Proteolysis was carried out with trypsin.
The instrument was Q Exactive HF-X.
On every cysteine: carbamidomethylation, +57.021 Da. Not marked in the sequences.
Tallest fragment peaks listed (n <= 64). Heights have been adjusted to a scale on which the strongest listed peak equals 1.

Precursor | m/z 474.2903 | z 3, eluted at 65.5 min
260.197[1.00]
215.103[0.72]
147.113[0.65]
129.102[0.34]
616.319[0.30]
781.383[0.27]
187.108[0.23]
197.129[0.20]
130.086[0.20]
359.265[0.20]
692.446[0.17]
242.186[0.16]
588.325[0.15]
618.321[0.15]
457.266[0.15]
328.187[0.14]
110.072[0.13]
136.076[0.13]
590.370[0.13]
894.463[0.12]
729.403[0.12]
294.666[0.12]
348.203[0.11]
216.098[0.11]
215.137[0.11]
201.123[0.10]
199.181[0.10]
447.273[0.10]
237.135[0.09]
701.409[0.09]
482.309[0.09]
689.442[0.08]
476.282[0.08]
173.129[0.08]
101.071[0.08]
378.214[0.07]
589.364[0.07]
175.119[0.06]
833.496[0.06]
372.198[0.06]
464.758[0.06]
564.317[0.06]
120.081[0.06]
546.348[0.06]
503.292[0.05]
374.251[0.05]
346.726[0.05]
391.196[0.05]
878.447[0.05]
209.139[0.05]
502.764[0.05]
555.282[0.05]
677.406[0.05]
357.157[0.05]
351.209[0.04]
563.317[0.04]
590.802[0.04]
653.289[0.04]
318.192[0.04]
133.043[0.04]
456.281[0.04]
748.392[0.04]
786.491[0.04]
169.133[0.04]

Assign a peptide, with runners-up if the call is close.
TNRPFLPIHVVK - fairly confident

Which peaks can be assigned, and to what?
| m/z | ion |
|---|---|
| 110.072 | imm(H) |
| 120.081 | imm(F) |
| 129.102 | y1-H2O |
| 130.086 | y1-NH3 |
| 147.113 | y1 |
| 173.129 | y3 2+ |
| 216.098 | b2 |
| 346.726 | y6 2+ |
| 348.203 | internal PIH |
| 372.198 | b3 |
| 447.273 | internal PIHV |
| 482.309 | y4 |
| 588.325 | a5 |
| 616.319 | b5 |
| 692.446 | y6 |
| 701.409 | a6 |
| 729.403 | b6 |
Probable co-eluting peptide: ELASQIYDEARK, charge 3, m/z 474.91; its peaks: y3 374.251, y4 503.292, y5 618.321, y6 781.383, y7 894.463